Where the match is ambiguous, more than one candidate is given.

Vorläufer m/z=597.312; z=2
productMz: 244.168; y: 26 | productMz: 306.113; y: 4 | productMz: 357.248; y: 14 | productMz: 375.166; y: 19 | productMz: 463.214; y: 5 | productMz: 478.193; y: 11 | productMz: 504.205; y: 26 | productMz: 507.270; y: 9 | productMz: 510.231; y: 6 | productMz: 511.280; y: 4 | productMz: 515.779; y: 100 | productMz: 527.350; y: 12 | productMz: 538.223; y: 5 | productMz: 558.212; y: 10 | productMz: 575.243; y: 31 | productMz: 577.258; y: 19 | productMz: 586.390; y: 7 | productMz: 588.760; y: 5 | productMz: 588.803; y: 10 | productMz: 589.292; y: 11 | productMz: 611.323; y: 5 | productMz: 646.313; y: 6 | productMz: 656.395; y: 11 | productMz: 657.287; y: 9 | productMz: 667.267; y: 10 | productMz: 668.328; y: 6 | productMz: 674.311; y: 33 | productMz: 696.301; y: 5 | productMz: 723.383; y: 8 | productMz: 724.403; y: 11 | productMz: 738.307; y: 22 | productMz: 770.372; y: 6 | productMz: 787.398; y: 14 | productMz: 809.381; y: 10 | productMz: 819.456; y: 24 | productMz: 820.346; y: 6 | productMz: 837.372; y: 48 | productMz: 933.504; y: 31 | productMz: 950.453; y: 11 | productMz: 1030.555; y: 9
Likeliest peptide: YPNYEAVIPK
Probability correct: 0.99
Mods: none; Molecular formula: C57H84N12O16; Calculated mass: 1192.6128 Da; Explained intensity: 79%; Precursor neutral mass: 1192.609 Da
Annotation: 244.17 [y2]; 357.25 [y3]; 375.17 [b3]; 463.21 [int YEAV]; 478.19 [int NYEA]; 504.21 [int PNYE]; 507.27 [y9-NH3++]; 510.23 [a4]; 515.78 [y9++]; 527.35 [y5]; 538.22 [b4]; 575.24 [int PNYEA]; 588.80 [parent-NH3++]; 656.40 [y6]; 667.27 [b5]; 674.31 [int PNYEAV]; 738.31 [b6]; 809.38 [a7]; 819.46 [y7]; 820.35 [b7-NH3]; 837.37 [b7]; 933.50 [y8]; 950.45 [b8]; 1030.56 [y9]

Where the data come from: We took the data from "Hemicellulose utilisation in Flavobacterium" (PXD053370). The sample comes from Flavobacterium sp. F52. Whole-cell proteomics of Flavobacterium strains grown on xyloglucan versus glucose as sole carbon source to identify the machinery for xyloglucan utilisation. Triplicate cultures were compared by label-free quantification, revealing an induced polysaccharide utilisation locus (XyGUL). Enzymatic digestion was performed using trypsin. Analysis was carried out on Orbitrap Fusion.